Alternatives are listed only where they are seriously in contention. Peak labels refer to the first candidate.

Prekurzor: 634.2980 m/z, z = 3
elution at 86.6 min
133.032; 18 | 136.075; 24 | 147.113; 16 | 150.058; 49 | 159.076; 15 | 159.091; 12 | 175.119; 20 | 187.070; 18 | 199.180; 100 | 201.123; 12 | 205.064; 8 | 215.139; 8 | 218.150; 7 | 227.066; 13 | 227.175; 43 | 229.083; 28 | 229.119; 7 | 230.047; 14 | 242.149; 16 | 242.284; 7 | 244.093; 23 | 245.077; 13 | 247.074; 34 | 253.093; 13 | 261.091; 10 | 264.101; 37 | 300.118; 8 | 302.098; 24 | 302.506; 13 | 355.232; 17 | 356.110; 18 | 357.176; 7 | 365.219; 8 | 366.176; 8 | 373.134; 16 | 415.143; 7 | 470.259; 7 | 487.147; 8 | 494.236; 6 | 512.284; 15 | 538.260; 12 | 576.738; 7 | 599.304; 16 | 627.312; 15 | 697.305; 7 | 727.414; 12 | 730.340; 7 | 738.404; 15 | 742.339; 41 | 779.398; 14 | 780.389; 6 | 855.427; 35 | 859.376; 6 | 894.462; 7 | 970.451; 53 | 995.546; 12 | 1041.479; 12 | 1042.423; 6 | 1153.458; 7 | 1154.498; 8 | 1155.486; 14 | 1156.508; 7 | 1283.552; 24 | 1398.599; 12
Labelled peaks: y1+ (150.058); a2+ (199.180); b2+ (227.175); y2-NH3+ (247.074); y2+ (264.101); b3+ (355.232); int. LQD (357.176); int. LHD (366.176); int. QDE (373.134); b4+ (470.259); int. HDLQ (494.236); b5+ (599.304); b6+ (730.340); b7+ (859.376); y10-NH3+ (1154.498)
Peptide candidates: {"LLQDEMEATLHDLQNM": "confident"}
PTMs: none
Elemental formula: C79H129N21O29S2
Precursor mass error: +0.8 ppm
Intensity explained: 33%
Bonds covered: 8 of 15
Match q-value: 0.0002
Precursor neutral mass: 1899.872 Da
Order not fixed by the main ion series: A8-Q14

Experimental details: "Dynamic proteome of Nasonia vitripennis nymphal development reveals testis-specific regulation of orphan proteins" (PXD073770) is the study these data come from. The sample material stems from Nasonia vitripennis. Digest: trypsin. Mass spectrometer used: Q Exactive HF.